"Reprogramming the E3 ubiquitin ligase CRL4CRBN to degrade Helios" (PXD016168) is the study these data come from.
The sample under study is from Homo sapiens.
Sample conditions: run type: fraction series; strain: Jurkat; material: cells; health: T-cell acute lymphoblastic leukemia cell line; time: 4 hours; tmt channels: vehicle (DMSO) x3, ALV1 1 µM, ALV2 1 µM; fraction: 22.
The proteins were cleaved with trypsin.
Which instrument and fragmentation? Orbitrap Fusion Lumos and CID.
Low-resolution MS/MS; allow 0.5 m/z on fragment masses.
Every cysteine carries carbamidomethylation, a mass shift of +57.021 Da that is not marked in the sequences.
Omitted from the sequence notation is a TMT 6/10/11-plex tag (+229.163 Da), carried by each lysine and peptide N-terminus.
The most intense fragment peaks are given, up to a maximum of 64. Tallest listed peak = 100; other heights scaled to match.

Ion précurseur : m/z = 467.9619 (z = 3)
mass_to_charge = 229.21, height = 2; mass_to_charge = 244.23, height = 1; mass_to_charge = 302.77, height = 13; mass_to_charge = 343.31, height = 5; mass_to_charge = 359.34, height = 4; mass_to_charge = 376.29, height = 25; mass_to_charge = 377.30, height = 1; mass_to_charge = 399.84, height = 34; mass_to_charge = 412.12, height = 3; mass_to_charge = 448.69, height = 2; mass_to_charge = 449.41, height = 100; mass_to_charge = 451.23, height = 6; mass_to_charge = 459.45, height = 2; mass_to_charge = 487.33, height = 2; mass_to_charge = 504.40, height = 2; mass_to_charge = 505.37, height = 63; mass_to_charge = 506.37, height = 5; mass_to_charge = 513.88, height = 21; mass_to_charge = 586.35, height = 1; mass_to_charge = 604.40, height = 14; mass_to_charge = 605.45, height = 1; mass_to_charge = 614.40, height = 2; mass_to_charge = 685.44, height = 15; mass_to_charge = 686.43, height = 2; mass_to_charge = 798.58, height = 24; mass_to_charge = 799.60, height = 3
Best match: ALEAALVEK, probability 0.99
Elemental formula: C58[13C]8H114N12[15N]2O18
Error: -0.4 ppm
Share of listed intensity explained: 93%
From protein: Centromere protein F (CENPF, P49454)
Location: 2092-2100
Organism: Homo sapiens
Observed mass: 1400.864 Da
Interpreted peaks: 302.77 (y3^2), 343.31 (b5^2), 376.29 (y1), 377.30 (y1 isotope), 399.84 (b6^2), 449.41 (b7^2), 487.33 (y2-18), 505.37 (y2), 506.37 (y2 isotope), 513.88 (b8^2), 604.40 (y3), 605.45 (y3 isotope), 614.40 (b4), 685.44 (b5), 686.43 (b5 isotope), 798.58 (b6), 799.60 (b6 isotope)